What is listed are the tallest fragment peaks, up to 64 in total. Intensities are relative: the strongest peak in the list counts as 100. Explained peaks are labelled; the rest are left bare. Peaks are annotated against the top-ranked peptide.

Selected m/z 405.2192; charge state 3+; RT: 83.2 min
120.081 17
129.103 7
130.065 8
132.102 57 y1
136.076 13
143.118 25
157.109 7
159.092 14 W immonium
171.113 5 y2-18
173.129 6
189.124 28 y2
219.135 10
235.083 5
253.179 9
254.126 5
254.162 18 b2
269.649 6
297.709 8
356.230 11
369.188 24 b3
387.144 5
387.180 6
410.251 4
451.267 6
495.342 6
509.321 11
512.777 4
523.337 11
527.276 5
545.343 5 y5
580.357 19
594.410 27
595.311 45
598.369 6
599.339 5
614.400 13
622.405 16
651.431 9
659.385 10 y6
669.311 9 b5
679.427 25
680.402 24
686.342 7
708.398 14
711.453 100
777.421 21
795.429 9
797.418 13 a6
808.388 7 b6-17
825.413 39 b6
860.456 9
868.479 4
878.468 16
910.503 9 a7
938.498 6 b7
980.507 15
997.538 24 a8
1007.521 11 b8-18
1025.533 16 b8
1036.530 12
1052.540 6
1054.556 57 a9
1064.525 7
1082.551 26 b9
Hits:
- RPDWNRLSGL	high, 99%
PTMs: none
Calculated monoisotopic mass: 1212.6364 Da
Error: -0.5 ppm
Organism: Homo sapiens
Residues the ladder does not order: R1-P2
Looks chimeric with: VPRVGLGL, charge 2, m/z 405.76; its peaks: b5 (509.321); y6 (614.400); b6 (622.405); b7 (679.427); y7 (711.453)

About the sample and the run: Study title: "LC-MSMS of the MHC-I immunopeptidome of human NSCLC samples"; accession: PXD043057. The sample comes from Homo sapiens. Experimental condition: material: lung tumor tissue; clinical group: non-small cell lung carcinoma; extract: MHC class I immunoprecipitation (W6/32), eluted peptides. Was there a digestion step? No, the peptides were measured without protease treatment. Acquired on orbitrap.